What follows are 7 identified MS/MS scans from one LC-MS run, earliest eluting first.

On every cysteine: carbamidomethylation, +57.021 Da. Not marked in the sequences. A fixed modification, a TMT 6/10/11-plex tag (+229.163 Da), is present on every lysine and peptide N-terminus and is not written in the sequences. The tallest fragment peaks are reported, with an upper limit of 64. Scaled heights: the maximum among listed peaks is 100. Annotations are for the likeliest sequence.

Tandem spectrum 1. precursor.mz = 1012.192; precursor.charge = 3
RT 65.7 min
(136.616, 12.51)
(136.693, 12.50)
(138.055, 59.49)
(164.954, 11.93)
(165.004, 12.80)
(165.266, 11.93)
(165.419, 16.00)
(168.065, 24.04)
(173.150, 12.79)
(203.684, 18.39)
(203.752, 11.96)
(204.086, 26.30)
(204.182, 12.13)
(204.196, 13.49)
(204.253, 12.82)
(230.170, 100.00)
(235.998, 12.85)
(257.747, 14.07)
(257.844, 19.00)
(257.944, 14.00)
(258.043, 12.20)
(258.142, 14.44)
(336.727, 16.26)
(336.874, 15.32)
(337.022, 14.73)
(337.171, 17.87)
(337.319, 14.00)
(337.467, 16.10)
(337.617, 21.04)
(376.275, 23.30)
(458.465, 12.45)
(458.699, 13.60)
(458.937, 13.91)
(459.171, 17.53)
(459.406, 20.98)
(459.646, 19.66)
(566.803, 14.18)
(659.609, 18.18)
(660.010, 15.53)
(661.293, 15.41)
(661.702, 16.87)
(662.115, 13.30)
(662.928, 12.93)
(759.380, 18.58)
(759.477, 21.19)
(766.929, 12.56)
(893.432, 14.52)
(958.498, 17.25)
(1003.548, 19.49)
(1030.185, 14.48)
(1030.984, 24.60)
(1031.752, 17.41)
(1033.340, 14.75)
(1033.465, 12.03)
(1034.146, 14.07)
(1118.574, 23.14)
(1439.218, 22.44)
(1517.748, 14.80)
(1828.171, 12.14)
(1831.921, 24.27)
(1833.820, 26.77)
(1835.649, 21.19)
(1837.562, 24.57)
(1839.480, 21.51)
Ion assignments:
- 230.170: cleaved tag
- 376.275: y1
- 759.477: b3
- 766.929: b8(2+)
- 893.432: y5
- 1003.548: b5
- 1118.574: b6
First choice: KGDEDDKGPPCGPVNCNEK at M+2
Estimated probability: 85%

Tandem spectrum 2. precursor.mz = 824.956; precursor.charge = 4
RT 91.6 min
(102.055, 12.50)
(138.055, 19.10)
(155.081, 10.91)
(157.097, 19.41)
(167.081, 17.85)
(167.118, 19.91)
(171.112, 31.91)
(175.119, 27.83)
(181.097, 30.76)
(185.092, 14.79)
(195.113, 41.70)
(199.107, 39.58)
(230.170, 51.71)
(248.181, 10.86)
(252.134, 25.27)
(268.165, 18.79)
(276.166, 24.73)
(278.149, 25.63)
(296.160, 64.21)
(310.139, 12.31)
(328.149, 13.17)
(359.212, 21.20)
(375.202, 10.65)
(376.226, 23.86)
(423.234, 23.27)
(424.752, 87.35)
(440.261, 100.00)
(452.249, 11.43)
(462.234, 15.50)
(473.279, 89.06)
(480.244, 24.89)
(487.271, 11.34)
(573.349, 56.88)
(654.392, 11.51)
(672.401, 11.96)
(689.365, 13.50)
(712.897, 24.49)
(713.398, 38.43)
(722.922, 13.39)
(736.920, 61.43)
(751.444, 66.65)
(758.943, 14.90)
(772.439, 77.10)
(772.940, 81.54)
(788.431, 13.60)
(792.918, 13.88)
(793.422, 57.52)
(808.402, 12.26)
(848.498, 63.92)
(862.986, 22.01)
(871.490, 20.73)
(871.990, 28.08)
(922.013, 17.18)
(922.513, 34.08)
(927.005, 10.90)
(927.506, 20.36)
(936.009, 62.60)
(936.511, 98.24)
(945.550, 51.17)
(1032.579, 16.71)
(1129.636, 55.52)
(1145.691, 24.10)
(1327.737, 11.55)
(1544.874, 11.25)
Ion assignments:
- 102.055: immonium E
- 157.097: PS-28 internal
- 167.081: PS-18 internal
- 167.118: PP-28 internal
- 171.112: PT-28 internal
- 175.119: y1
- 181.097: PT-18 internal
- 185.092: PS internal
- 195.113: PP internal
- 199.107: PT internal
- 230.170: cleaved tag
- 278.149: PPT-18 internal
- 296.160: PPT internal
- 310.139: PTE-18 internal
- 328.149: PTE internal
- 359.212: b1
- 376.226: y7(2+)
- 423.234: y4-17
- 424.752: y8(2+)
- 440.261: y4
- 473.279: y9(2+)
- 480.244: PPTPS internal
- 487.271: b2
- 573.349: b6(2+)
- 654.392: y6
- 672.401: b8(2+)
- 689.365: b4
- 712.897: y14(2+)
- 713.398: y14(2+) M+1
- 736.920: b9(2+)
- 751.444: y7
- 772.439: b10(2+)
- 772.940: b10(2+) M+1
- 788.431: b5
- 848.498: y8
- 871.490: b12(2+)
- 871.990: b12(2+) M+1
- 927.005: b13-18(2+)
- 927.506: b13-18(2+) M+1
- 936.009: b13(2+)
- 936.511: b13(2+) M+1
- 945.550: y9
- 1032.579: y10
- 1129.636: y11
- 1145.691: b6
- 1327.737: y13
First choice: EQTTVKPTEAPTEPPTPSPPPTIPPAR at M+2
Estimated probability: 99%

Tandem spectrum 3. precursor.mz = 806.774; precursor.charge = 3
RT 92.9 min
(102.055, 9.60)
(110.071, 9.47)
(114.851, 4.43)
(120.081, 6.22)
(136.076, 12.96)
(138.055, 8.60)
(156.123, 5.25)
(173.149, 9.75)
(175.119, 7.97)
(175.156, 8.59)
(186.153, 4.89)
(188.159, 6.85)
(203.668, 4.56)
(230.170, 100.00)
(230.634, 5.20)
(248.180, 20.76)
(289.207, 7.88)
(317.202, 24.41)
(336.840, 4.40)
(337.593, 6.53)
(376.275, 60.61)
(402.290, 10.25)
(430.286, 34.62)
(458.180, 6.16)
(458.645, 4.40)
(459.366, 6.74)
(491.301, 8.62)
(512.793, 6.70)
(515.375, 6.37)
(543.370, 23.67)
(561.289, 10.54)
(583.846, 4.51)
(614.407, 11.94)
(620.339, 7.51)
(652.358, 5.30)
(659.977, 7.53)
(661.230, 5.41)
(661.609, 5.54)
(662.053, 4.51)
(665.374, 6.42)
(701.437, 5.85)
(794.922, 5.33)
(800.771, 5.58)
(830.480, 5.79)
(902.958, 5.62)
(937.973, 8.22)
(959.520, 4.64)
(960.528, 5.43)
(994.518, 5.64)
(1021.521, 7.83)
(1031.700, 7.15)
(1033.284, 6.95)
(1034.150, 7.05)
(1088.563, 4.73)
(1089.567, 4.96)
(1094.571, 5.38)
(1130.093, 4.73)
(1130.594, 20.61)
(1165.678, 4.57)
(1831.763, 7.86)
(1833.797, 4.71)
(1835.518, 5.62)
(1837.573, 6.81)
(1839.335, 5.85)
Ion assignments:
- 102.055: immonium E
- 136.076: immonium Y
- 230.170: cleaved tag
- 289.207: a1
- 317.202: b1
- 376.275: y1
- 402.290: a2
- 430.286: b2
- 491.301: y2
- 515.375: a3
- 543.370: b3
- 614.407: b4
- 620.339: y3
- 701.437: b5
- 830.480: b6
- 959.520: b7
- 960.528: b7 M+1
- 1088.563: b8
- 1089.567: b8 M+1
- 1165.678: y6
First choice: SLIASEEEYSTKEDK at M+2
Estimated probability: 99%

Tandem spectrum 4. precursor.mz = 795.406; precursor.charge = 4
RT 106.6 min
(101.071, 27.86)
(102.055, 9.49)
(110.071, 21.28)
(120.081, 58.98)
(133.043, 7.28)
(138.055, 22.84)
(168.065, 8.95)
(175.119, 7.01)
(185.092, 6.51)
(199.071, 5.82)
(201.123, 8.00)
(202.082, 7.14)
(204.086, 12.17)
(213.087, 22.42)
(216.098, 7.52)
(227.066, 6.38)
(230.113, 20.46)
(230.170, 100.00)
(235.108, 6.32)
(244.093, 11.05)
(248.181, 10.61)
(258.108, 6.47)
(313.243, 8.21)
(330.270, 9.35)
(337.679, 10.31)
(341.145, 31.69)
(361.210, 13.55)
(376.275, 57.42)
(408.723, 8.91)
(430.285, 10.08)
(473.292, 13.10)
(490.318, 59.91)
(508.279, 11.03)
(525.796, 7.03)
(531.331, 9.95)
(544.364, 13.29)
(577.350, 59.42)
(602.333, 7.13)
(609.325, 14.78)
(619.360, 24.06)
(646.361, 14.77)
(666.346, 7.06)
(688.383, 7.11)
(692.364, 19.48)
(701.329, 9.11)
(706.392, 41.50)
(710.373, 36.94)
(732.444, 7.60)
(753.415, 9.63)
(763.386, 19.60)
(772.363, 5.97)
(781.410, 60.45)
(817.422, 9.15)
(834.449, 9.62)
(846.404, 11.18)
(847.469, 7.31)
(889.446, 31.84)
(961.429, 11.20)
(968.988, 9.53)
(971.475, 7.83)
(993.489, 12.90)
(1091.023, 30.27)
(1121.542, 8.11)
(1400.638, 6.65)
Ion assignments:
- 101.071: immonium Q
- 102.055: immonium E
- 110.071: immonium H
- 120.081: immonium F
- 230.170: cleaved tag
- 376.275: y1
- 430.285: b2
- 473.292: y2-17
- 490.318: y2
- 531.331: b3
- 602.333: y3-17
- 619.360: y3
- 646.361: b4
- 732.444: y4
- 847.469: y5
- 889.446: b6
- 993.489: b16(2+)
First choice: SLTDQDVNSLAAQHFESQQDLENK at M+3
Estimated probability: 90%

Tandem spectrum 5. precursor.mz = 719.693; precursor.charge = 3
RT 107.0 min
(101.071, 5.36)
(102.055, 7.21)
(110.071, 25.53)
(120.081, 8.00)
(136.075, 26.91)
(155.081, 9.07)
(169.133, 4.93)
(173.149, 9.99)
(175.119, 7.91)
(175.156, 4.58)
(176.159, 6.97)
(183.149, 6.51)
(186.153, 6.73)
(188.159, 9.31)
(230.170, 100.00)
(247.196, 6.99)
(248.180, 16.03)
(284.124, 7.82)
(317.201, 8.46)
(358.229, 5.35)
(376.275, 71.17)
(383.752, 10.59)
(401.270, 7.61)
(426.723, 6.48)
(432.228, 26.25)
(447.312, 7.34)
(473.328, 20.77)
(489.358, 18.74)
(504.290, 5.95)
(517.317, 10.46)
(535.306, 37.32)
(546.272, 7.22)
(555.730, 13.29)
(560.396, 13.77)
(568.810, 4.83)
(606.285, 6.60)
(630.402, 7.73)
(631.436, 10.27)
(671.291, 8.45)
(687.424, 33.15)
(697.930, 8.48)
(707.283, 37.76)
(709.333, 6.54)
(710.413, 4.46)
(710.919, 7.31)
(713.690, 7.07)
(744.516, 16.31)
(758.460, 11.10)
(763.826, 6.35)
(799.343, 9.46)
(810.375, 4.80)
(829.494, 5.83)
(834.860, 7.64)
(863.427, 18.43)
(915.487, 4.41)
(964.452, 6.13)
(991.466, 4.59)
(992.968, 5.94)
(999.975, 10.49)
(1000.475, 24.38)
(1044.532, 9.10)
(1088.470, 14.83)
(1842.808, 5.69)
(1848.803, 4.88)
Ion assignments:
- 136.075: immonium Y
- 230.170: cleaved tag
- 317.201: b1
- 376.275: y1
- 432.228: b2
- 489.358: y2
- 535.306: y8(2+)
- 546.272: b4
- 560.396: y3
- 631.436: y4
- 709.333: b5
- 713.690: parent-18(3+)
- 744.516: y5
- 810.375: b6
- 863.427: y14(2+)
- 1088.470: b8
First choice: SDGGYTYDTSDLAAIK, carrying a sodium ion in place of a proton (+21.982 Da) at an undetermined site
Estimated probability: 90%

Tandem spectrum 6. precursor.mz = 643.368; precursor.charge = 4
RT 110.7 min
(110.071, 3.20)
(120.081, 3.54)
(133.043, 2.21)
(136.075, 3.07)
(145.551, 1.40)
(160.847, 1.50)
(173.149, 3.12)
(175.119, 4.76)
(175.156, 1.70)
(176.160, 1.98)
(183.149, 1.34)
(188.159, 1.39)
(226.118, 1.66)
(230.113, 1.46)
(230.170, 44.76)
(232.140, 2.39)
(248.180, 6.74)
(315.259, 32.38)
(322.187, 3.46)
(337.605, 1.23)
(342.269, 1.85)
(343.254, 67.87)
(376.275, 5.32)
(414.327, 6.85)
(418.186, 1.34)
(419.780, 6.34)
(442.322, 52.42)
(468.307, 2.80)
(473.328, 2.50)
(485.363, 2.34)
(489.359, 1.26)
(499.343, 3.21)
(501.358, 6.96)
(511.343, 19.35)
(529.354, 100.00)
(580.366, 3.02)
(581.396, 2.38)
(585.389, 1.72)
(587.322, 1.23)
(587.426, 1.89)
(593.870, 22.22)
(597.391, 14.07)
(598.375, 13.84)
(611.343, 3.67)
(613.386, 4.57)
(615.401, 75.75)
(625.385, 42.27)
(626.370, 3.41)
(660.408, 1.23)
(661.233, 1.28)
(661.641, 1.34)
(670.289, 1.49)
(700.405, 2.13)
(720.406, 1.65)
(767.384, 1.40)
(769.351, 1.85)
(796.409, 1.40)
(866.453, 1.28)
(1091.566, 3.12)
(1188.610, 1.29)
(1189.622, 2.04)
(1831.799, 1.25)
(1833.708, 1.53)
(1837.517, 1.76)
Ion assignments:
- 136.075: immonium Y
- 175.119: y1
- 230.170: cleaved tag
- 232.140: y2
- 419.780: b4(2+)
- 468.307: b5(2+)
- 587.426: b1
- 593.870: b8(2+)
- 767.384: y6
- 866.453: y7
- 1091.566: y9
- 1188.610: y10
- 1189.622: y10 M+1
First choice: KPPGPPPGPPPPQVLQMYGR at M+2
Estimated probability: 90%

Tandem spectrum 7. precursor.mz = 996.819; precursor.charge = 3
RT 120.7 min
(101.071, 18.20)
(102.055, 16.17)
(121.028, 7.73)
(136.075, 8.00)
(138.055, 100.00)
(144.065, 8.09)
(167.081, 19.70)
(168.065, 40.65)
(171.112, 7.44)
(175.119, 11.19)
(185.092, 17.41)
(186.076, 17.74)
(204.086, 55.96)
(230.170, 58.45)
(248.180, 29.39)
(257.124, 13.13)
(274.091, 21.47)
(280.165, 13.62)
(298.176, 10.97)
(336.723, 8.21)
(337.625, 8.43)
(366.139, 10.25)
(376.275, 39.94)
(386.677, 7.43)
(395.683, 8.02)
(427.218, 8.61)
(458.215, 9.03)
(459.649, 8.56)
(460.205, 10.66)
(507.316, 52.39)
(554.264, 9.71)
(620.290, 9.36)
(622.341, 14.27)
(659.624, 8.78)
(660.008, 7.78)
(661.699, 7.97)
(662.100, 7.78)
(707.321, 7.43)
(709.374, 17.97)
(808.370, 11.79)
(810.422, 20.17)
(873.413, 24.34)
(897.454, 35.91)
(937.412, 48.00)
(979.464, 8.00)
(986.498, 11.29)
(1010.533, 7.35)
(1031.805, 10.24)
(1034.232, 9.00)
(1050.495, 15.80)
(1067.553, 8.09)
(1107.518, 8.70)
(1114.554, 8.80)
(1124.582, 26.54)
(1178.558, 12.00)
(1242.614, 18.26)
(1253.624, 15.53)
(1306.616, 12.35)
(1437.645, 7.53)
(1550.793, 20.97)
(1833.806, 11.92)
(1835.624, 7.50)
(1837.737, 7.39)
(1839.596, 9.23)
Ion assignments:
- 101.071: immonium Q
- 102.055: immonium E
- 230.170: cleaved tag
- 257.124: GAQ internal
- 280.165: PSL-18 internal
- 298.176: PSL internal
- 376.275: y1
- 427.218: PSLE internal
- 507.316: y2
- 620.290: b4
- 622.341: y3
- 707.321: b5
- 709.374: y4
- 808.370: b6
- 810.422: y5
- 873.413: b7-64
- 897.454: y6
- 937.412: b7
- 986.498: b8-64
- 1010.533: y7
- 1050.495: b8
- 1067.553: y8
- 1107.518: b9
- 1114.554: b10-64
- 1124.582: y9
- 1178.558: b10
- 1242.614: b11-64
- 1253.624: y10
- 1306.616: b11
- 1437.645: b12
- 1550.793: y13
First choice: M[Oxidation]EGGSTEIGAQMPSLEGGLSTSDMK at M+1
Estimated probability: 99%

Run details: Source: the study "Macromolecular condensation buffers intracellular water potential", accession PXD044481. Species of origin: Mus musculus. Sample conditions: material: primary lung fibroblasts; tmt channels: control, hypoosmotic, hyperosmotic, low temperature, high temperature (duplicates) mixed in one run. Proteolysis was carried out with trypsin. The instrument in this experiment was Q Exactive; ions were fragmented by HCD.